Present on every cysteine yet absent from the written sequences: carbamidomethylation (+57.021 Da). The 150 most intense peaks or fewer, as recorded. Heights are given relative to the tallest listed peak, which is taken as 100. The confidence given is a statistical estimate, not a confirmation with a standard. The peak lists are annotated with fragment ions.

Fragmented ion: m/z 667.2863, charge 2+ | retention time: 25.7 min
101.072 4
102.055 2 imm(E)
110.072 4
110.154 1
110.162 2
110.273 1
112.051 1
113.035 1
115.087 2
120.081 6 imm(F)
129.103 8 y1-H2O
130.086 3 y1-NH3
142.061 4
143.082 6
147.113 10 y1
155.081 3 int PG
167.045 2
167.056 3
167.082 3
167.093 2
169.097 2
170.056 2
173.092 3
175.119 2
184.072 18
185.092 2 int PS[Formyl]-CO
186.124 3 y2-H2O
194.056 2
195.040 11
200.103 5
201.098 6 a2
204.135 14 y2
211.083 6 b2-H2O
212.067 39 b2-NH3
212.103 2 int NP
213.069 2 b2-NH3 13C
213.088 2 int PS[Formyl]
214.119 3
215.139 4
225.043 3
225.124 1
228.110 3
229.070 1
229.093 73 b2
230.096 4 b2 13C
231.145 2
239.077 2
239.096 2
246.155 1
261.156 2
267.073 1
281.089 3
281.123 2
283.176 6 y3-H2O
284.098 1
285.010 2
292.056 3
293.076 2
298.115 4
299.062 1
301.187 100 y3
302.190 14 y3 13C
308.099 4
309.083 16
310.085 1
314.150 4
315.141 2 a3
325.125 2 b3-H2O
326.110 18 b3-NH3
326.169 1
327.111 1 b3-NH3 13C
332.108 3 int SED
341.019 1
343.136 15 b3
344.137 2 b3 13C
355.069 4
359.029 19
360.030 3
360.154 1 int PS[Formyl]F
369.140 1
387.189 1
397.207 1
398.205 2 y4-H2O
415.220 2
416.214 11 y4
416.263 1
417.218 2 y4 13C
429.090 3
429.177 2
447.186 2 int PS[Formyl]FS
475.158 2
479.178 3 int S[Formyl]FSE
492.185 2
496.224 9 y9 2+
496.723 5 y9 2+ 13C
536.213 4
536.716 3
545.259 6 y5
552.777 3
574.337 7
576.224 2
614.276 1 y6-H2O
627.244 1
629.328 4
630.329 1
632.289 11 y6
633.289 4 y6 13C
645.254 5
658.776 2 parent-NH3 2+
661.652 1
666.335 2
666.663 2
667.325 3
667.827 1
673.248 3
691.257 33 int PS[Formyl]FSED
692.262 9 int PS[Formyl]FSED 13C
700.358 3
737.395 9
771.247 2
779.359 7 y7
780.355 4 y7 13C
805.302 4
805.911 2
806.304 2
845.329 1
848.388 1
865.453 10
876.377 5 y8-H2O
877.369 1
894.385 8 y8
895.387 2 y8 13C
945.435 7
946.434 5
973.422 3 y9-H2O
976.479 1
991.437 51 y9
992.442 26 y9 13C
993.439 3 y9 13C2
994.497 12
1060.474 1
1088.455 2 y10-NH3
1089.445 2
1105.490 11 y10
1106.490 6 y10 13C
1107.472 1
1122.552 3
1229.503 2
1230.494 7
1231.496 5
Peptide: NNNPS[Formyl]FSEDPGK
Conf.: very likely
Mass error: -0.1 ppm | Matched intensity: 64% | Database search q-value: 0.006 | Precursor neutral mass: 1332.558 Da | Order not shown by the fragments: none

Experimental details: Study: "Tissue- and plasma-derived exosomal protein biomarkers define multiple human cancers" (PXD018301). The study's record names Homo sapiens and Mus musculus. Experimental condition: strain: AsPC-1 (pancreatic cancer cell line); material: exosomes from cell culture supernatant; extract: sequential ultracentrifugation, tryptic digest. The enzyme used for digestion was trypsin. Precursor fragmentation: HCD.